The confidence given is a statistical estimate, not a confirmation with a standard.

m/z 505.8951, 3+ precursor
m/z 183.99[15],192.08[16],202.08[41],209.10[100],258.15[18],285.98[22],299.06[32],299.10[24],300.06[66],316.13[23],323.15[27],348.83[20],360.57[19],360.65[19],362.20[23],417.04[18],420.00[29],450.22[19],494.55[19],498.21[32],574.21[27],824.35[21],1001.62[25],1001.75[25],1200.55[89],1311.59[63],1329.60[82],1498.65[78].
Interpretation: WESEHEQEVSQK (very likely, 90%)
Mods: none | Chemical formula: C64H94N18O25 | Mass error: -0.2 ppm | Backbone bonds with an ion: 3 of 11 | From protein: Protein MLP1 (MLP1, Q02455) | Position in protein: 1509-1520 | Species: Saccharomyces cerevisiae | Observed mass: 1514.663 Da | Order taken from the database: S3-V9, S10-K12
Ion assignments: 362.20 y3+, 1200.55 y10+, 1329.60 y11+, 316.13 b2+, 258.15 y2-NH3+, 1311.59 y11-H2O+

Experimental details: Organism(s): Saccharomyces cerevisiae. Conditions of this sample: material: affinity pull-down eluate. Digestion of the proteins employed trypsin. The instrument was Orbitrap Fusion Lumos. Fragment peaks have been charge-reduced to 1+ wherever their charge could be determined.